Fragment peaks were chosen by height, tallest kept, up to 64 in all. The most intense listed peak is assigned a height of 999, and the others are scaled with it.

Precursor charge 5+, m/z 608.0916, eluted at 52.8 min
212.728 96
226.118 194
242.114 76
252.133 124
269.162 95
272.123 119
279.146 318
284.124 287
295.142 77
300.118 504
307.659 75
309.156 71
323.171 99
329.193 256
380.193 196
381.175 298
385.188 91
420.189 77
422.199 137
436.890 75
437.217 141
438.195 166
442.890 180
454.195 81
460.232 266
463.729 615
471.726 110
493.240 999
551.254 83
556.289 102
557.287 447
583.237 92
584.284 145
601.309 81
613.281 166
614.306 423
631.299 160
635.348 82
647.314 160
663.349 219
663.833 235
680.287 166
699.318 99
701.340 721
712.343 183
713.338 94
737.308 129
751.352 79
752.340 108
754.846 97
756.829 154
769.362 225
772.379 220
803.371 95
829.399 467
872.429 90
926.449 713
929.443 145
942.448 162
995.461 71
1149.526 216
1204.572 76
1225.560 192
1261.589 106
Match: GLP[Oxidation]GPPGAPGPQGFQGPPGEP[Oxidation]GEPGASGPMGPR (prob. 0.30); GLPGPP[Oxidation]GAPGPQGFQGPPGEP[Oxidation]GEPGASGPMGPR (prob. 0.05)
The peaks do not settle the modification site.
Measured neutral mass: 3035.422 Da
Identified fragments (best match):
212.728 96 ?
226.118 194 int. PQ
242.114 76 int. SGP
252.133 124 int. GPP
269.162 95 ?
272.123 119 ?
279.146 318 y5++
284.124 287 int. PGE
295.142 77 ?
300.118 504 int. GEP[Oxidation]
307.659 75 y6++
309.156 71 int. GPPG
323.171 99 b4-H2O
329.193 256 y3
380.193 196 int. PGPQ
381.175 298 int. PPGE
385.188 91 ?
420.189 77 ?
422.199 137 ?
436.890 75 ?
437.217 141 int. PGPQG
438.195 166 ?
442.890 180 ?
454.195 81 int. PGEP[Oxidation]G
460.232 266 y4
463.729 615 y10++
471.726 110 ?
493.240 999 int. P[Oxidation]GPPGA
551.254 83 ?
556.289 102 ?
557.287 447 y5
583.237 92 int. PGEP[Oxidation]GE
584.284 145 int. PGPQGF
601.309 81 ?
613.281 166 y13++
614.306 423 y6
631.299 160 ?
635.348 82 a8
647.314 160 ?
663.349 219 b8
663.833 235 ?
680.287 166 ?
699.318 99 ?
701.340 721 y7
712.343 183 ?
713.338 94 ?
737.308 129 ?
751.352 79 ?
752.340 108 ?
754.846 97 y16++
756.829 154 ?
769.362 225 ?
772.379 220 y8
803.371 95 y17++
829.399 467 y9
872.429 90 ?
926.449 713 y10
929.443 145 ?
942.448 162 ?
995.461 71 ?
1149.526 216 ?
1204.572 76 ?
1225.560 192 y13
1261.589 106 ?

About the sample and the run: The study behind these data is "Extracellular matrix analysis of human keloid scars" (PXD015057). The origin of the sample is Homo sapiens. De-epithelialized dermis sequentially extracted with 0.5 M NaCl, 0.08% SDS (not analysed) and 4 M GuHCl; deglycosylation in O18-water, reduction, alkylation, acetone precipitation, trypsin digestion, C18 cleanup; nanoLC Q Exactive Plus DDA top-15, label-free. Peptides were produced with trypsin as the protease.